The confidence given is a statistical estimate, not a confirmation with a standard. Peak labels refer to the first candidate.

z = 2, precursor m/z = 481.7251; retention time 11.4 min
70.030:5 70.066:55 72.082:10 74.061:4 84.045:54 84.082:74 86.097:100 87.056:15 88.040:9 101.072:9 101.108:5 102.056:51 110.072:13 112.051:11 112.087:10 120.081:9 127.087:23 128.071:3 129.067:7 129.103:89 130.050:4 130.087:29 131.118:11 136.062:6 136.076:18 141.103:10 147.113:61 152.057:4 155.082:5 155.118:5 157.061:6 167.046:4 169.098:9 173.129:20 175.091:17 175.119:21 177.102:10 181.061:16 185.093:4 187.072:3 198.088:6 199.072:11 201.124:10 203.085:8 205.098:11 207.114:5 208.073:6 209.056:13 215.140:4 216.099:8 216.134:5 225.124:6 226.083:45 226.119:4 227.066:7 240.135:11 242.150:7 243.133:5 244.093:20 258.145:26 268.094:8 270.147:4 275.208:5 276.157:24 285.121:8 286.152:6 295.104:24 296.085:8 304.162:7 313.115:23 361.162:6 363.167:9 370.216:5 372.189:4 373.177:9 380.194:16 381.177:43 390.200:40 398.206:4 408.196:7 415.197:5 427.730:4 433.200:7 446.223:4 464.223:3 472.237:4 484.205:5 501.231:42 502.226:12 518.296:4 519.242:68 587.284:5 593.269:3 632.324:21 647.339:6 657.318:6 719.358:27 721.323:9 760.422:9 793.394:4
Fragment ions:
147.11	y1
276.16	y2
390.20	y3
519.24	y4
632.32	y5
719.36	y6
244.09	b2
129.10	y1-H2O
130.09	y1-NH3
258.15	y2-H2O
372.19	y3-H2O
501.23	y4-H2O
408.20	y7-H2O++
226.08	b2-H2O
227.07	b2-NH3
313.12	b3-H2O
102.06	a1
216.10	a2
84.05	Imm-E-H2O
84.08	Imm-K-NH3
86.10	Imm-L/I
87.06	Imm-N
101.11	Imm-K
Suggested sequence: ENSLENEK
Assignment confidence: high
Runners-up: none in contention
Modifications: none; Molecular formula: C38H63N11O18; Mass error: +0.4 ppm; Organism: Homo sapiens; Stretches of unproven order: E1-N2

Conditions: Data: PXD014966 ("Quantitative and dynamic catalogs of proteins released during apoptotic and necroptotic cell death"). Organism of origin: Homo sapiens. Urea denaturation and sonication, DTT reduction, iodoacetamide alkylation, LysC/trypsin overnight digestion, C18 StageTip cleanup; label-free LC-MS/MS on Orbitrap instruments. Sample conditions: treatment: vehicle (DMSO); time: 7 h; method: label-free. Cleaved with trypsin. The fragmentation method was HCD.